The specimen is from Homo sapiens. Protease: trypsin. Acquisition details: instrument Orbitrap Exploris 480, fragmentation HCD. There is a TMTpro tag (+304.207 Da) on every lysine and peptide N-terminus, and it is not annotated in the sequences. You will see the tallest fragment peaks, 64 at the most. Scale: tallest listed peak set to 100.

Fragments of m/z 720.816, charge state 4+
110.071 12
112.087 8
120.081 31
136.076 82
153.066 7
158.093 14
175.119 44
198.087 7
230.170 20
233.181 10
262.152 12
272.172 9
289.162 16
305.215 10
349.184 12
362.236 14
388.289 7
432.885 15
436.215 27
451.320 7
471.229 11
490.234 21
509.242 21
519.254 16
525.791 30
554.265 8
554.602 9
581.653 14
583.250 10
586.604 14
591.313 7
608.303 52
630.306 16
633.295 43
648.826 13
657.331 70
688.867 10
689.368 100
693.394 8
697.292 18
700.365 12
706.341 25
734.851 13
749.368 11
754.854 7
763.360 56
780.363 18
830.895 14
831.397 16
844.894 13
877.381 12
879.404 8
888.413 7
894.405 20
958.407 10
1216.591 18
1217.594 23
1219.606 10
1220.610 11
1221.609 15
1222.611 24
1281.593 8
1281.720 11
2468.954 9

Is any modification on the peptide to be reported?
The answer is yes: oxidation on M16 and oxidation on M20.

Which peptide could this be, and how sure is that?
#1 GPPSRGGHMDDGGYSM(ox)NFNM(ox)SSSR (firm)

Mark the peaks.
136.08 → imm(Y)
763.36 → b13^2
175.12 → y1
633.30 → y6-CH4SO
120.08 → imm(F)
525.79 → b8^2
436.22 → y4
706.34 → b11^2
490.23 → b12^3
509.24 → b13^3
894.41 → y8-CH4SO
697.29 → y6
780.36 → y7-CH4SO
519.25 → y5-CH4SO
432.89 → b10^3
158.09 → y1-NH3
362.24 → b1
734.85 → b12^2
648.83 → b10^2
844.89 → b14^2
110.07 → imm(H)
349.18 → y3
262.15 → y2
471.23 → b11^3
958.41 → y8
583.25 → y5
305.22 → intact tag
879.40 → b15-H2O^2
112.09 → imm(R-NH3)
888.41 → b15^2
591.31 → b9^2
754.85 → b13-NH3^2

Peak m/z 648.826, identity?
You are looking at b10^2 at m/z 648.826, which corresponds to the first 10 residues (GPPSRGGHMD), charge 2+.

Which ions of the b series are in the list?
b1, b8, b9, b10, b11, b12, b13, b14 and b15.